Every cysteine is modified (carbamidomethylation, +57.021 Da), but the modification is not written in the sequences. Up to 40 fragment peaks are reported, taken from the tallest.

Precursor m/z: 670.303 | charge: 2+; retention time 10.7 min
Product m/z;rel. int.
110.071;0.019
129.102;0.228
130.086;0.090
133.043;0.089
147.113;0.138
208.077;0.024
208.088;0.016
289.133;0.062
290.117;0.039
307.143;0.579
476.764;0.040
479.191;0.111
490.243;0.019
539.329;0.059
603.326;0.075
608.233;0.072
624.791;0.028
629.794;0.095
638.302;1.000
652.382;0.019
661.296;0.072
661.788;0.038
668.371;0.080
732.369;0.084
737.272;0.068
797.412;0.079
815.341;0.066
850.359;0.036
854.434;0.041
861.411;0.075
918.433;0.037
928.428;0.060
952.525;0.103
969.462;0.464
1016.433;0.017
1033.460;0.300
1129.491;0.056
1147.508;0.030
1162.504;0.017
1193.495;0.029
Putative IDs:
1. RM[+15.9949]SVIEEGDCK, probability 99%
Formula: C52H90N16O21S2
Explained intensity: 89%
Bond coverage: 7 of 10
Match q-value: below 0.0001
Protein: Glycogen phosphorylase, brain form (PYGB, P11216)
Precursor neutral mass: 1338.591 Da
Residues the ladder does not order: R1-V4
Labelled peaks: 147.113 y1 +K; 307.143 y2 +C; 479.191 y4 +GD; 608.233 y5 +E; 737.272 y6 +E; 850.359 y7 +I; 490.243 b4; 603.326 b5 +I; 732.369 b6 +E; 861.411 b7 +E; 918.433 b8 +G; 1033.460 b9 +D; 1193.495 b10 +C; 129.102 y1-H2O; 130.086 y1-NH3; 289.133 y2-H2O; 290.117 y2-NH3; 539.329 b5-CH4SO; 668.371 b6-CH4SO; 797.412 b7-CH4SO; 854.434 b8-CH4SO; 969.462 b9-CH4SO; 1016.433 b9-NH3; 1129.491 b10-CH4SO; 638.302 precursor-CH4SO(2+); 661.296 precursor-H2O(2+); 661.788 precursor-NH3(2+); 133.043 Imm-C(cam)

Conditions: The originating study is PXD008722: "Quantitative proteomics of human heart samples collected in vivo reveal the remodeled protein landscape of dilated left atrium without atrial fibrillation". The sample derives from Homo sapiens. Sample details: material: right atrium biopsy; clinical group: mitral valve regurgitation; fraction: 6. Proteolytic enzyme: trypsin. Data were collected with HCD fragmentation on Q Exactive.